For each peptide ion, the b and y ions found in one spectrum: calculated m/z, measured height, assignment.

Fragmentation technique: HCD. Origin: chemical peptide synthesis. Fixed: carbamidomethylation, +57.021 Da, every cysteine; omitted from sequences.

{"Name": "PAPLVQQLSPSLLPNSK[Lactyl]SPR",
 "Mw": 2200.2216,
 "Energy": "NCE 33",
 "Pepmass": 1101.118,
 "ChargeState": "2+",
 "msms": [[169.097,21,"b(2)"],[175.119,7,"y(1)"],[266.150,19,"b(3)"],[272.172,14,"y(2)"],[359.204,7,"y(3)"],[379.234,30,"b(4)"],[478.302,23,"b(5)"],[559.320,3,"y(4)"],[606.361,9,"b(6)"],[646.352,4,"y(5)"],[734.412,10,"y(13)++"],[734.420,10,"b(7)"],[847.504,5,"b(8)"],[857.448,60,"y(7)"],[934.536,5,"b(9)"],[970.532,14,"y(8)"],[1083.616,7,"y(9)"],[1170.648,6,"y(10)"],[1267.700,100,"y(11)"],[1354.733,81,"y(12)"],[1467.817,39,"y(13)"],[1595.875,27,"y(14)"],[1723.934,26,"y(15)"],[1823.002,9,"y(16)"]]}

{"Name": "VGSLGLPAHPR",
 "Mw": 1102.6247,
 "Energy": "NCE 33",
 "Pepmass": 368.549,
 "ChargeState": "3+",
 "msms": [[157.097,11,"b(2)"],[175.119,13,"y(1)"],[205.119,7,"y(3)++"],[240.638,2,"y(4)++"],[244.129,2,"b(3)"],[272.172,26,"y(2)"],[289.164,23,"y(5)++"],[345.706,1,"y(6)++"],[409.231,13,"y(3)"],[474.275,1,"y(9)++"],[480.268,16,"y(4)"],[577.320,100,"y(5)"],[690.405,5,"y(6)"],[747.426,27,"y(7)"],[860.510,2,"y(8)"]]}

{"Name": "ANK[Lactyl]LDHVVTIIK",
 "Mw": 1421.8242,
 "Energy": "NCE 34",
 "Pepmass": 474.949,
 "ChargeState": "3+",
 "msms": [[147.113,100,"y(1)"],[186.087,23,"b(2)"],[187.144,20,"y(3)++"],[260.197,63,"y(2)"],[373.281,5,"y(3)"],[386.203,20,"b(3)"],[405.266,21,"y(7)++"],[462.779,18,"y(8)++"],[474.329,22,"y(4)"],[475.259,14,"b(8)++"],[519.321,10,"y(9)++"],[573.397,31,"y(5)"],[619.379,20,"y(10)++"],[672.465,27,"y(6)"],[676.401,8,"y(11)++"],[751.373,8,"b(6)"],[809.524,10,"y(7)"],[924.551,15,"y(8)"],[1037.635,11,"y(9)"]]}

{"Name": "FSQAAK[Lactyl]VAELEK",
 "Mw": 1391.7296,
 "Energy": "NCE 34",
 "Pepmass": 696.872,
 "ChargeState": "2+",
 "msms": [[147.113,31,"y(1)"],[235.108,18,"b(2)"],[276.155,27,"y(2)"],[363.166,24,"b(3)"],[389.239,38,"y(3)"],[434.203,15,"b(4)"],[505.241,9,"b(5)"],[518.282,33,"y(4)"],[589.319,77,"y(5)"],[688.388,77,"y(6)"],[875.462,18,"b(8)"],[888.504,67,"y(7)"],[959.541,100,"y(8)"],[1030.578,95,"y(9)"],[1158.636,21,"y(10)"],[1245.668,14,"y(11)"]]}

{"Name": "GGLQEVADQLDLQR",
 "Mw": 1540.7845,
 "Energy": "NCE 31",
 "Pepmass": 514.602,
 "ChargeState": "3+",
 "msms": [[115.050,3,"b(2)"],[175.119,25,"y(1)"],[208.634,3,"y(3)++"],[228.134,39,"b(3)"],[266.148,2,"y(4)++"],[303.178,28,"y(2)"],[356.193,10,"b(4)"],[386.719,3,"y(6)++"],[416.262,46,"y(3)"],[485.235,16,"b(5)"],[531.289,100,"y(4)"],[584.304,19,"b(6)"],[644.373,54,"y(5)"],[655.341,7,"b(7)"],[714.378,4,"y(12)++"],[770.368,1,"b(8)"],[887.458,12,"y(7)"],[898.427,5,"b(9)"],[958.495,9,"y(8)"]]}